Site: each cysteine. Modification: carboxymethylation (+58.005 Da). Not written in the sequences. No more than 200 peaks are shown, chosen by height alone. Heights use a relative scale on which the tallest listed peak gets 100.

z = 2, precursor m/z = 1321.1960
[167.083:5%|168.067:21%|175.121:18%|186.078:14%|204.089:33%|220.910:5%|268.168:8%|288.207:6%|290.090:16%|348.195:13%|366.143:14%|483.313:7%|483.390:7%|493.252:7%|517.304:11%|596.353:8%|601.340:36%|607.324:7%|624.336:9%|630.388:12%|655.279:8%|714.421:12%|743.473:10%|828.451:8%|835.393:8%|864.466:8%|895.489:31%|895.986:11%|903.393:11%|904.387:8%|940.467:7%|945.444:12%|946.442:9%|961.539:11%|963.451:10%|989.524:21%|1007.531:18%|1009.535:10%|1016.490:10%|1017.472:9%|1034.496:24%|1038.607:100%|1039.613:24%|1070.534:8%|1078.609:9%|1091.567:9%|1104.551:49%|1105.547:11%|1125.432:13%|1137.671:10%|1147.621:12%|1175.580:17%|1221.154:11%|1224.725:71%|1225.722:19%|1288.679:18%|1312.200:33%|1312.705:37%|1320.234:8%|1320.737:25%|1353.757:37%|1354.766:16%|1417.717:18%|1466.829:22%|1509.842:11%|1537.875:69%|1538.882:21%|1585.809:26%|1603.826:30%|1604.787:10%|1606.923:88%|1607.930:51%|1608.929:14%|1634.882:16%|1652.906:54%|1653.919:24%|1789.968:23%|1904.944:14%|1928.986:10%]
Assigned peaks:
y1	175.121
y2	288.207
b3	348.195
a5	596.353
y5	601.340
b5	624.336
y6	714.421
y16++	895.489
y16++ 13C	895.986
b8	989.524
y18++	1009.535
y9	1038.607
y9 13C	1039.613
b9	1104.551
b9 13C	1105.547
y10	1137.671
y20++	1147.621
b10	1175.580
y21++	1221.154
y11	1224.725
y11 13C	1225.722
b11	1288.679
precursor-H2O++	1312.200
precursor-H2O++ 13C	1312.705
y12	1353.757
y12 13C	1354.766
b12	1417.717
y13	1466.829
y14	1537.875
y14 13C	1538.882
b14-H2O	1585.809
b14	1603.826
y15-H2O	1634.882
y15	1652.906
y15 13C	1653.919
y16	1789.968
Candidate: LSFLYLDHN[+0.9840]ALESVPLNLPESLR (0.99)
Modified residues: deamidation on N9
Intensity explained: 61%
Backbone bonds with an ion: 15 of 22
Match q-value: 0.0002
Residues the ladder does not order: L1-S2, L4-Y5, L6-D7, P15-N17, P19-S21

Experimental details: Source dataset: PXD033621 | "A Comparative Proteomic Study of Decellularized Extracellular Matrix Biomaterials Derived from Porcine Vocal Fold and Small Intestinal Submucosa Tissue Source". The sample was prepared from Sus scrofa. Recorded for this sample: material: small intestinal submucosa; treatment: decellularized (commercial). Proteolysis: trypsin. The instrument used was Orbitrap Fusion.